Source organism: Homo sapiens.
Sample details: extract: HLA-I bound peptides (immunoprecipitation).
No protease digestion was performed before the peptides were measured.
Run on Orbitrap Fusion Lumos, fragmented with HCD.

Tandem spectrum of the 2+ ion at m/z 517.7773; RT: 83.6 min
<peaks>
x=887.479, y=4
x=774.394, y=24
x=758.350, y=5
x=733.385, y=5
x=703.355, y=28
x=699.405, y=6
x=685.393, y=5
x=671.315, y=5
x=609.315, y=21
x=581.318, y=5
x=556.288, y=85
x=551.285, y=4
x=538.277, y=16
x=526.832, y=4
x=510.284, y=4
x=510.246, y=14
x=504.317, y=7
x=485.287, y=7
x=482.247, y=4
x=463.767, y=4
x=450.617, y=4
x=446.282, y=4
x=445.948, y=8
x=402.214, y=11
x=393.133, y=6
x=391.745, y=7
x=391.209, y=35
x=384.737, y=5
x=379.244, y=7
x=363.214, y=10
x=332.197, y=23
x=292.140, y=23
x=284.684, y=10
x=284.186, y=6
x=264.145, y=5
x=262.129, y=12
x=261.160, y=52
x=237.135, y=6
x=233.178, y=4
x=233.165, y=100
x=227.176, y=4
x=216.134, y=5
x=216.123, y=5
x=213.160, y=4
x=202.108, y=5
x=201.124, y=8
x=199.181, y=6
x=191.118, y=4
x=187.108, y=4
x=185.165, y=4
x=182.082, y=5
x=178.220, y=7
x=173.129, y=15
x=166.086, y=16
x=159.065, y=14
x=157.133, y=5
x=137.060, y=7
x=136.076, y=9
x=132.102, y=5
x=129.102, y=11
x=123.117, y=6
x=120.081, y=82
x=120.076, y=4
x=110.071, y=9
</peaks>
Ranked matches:
1. FLAFPGHVF, 99%
Formula: C54H71N11O10; Calculated mass: 1033.5385 Da; Error: +1.5 ppm; Bonds covered: 6 of 8; Protein match: Basement membrane-specific heparan sulfate proteoglycan core protein (HSPG2, P98160); Taxon: Homo sapiens; Precursor neutral mass: 1033.540 Da; Residues the ladder does not order: P5-G6, H7-V8
Peak identities: 166.086 = y1, 402.214 = y3, 556.288 = y5, 703.355 = y6, 774.394 = y7, 887.479 = y8, 261.160 = b2, 332.197 = b3, 233.165 = a2, 237.135 = internal HV, 292.140 = internal PGH, 391.209 = internal PGHV, 110.071 = H immonium, 120.081 = F immonium